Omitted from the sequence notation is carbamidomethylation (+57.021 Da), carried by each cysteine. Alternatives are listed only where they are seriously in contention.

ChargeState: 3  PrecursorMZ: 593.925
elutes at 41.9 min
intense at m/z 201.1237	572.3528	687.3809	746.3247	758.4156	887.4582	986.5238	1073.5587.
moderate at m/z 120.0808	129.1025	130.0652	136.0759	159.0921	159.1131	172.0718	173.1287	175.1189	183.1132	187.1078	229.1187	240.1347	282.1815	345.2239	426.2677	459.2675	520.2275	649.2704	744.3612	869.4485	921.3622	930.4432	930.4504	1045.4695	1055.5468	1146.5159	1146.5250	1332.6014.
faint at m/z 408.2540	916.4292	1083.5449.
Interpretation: ECAPGYWGLPEQGCR
Probability: 90%
Chemical formula: C76H110N22O24S2 | Calculated mass: 1778.7505 Da | Matched intensity: 16% | Species: Homo sapiens | Precursor neutral mass: 1778.753 Da | Order not shown by the fragments: E1-W7, Q12-C14
Assignments:
175.1189	y1
520.2275	y4
649.2704	y5
746.3247	y6
916.4292	y8
921.3622	b8
136.0759	immonium Y
159.0921	immonium W
Apparently also in the isolation window: LSVEADINGLR, charge 2, m/z 593.83; its peaks: b2 201.1237, y3 345.2239, y4 459.2675, y5 572.3528, y6 687.3809, y7 758.4156, y8 887.4582, y9 986.5238, y10 1073.5587

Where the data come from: Organism of origin: Homo sapiens. Recorded for this sample: material: laser-microdissected glomeruli (FFPE kidney biopsy). Cleaved with trypsin.